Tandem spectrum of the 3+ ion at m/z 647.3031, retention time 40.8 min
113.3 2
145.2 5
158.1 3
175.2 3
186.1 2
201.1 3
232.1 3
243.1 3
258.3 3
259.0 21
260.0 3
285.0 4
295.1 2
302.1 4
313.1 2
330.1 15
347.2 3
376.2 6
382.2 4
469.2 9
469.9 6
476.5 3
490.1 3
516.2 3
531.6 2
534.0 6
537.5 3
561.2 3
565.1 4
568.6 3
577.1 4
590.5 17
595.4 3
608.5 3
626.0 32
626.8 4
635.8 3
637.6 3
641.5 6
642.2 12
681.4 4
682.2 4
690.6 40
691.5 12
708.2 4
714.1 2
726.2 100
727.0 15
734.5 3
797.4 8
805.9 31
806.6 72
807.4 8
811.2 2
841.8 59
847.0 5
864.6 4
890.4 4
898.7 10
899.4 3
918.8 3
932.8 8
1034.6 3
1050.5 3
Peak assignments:
y1 +R 175.2
y8^2+ 469.2
y9^2+ +E 534.0
y10^2+ +L 590.5
y11^2+ +A 626.0
y12^2+ +E 690.6
y13^2+ +A 726.2
y14^2+ +C(cam) 805.9
y15^2+ +A 841.8
y16^2+ +N 898.7
b2 +SG 145.2
b3 +N 259.0
b4 +A 330.1
b5 +C(cam) 490.1
b6 +A 561.2
b12^2+ 595.4
y1-NH3 158.1
y2-H2O 258.3
b4-NH3 313.1
y14-NH3^2+ or y14-H2O^2+ 797.4
Peptide call: SGNAC(cam)AEALEGEGYRVTR
Confidence in the match: 0.99
PTMs: carbamidomethylation on C5 | Molecular formula: C78H126N26O30S | Theoretical neutral mass: 1938.8854 Da | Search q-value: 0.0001

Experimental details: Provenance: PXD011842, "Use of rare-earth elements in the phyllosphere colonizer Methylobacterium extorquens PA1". The sample under study is from Methylorubrum extorquens PA1. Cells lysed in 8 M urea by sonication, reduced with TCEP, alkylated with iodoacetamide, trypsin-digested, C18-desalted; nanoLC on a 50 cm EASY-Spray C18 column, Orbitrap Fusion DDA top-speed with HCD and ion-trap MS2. Sample conditions: strain: PA1; material: bacterial cells. Proteins were subjected to digestion with trypsin. Fragmentation: HCD; instrument: Orbitrap Fusion. MS2 resolution: low (0.5 m/z tolerance).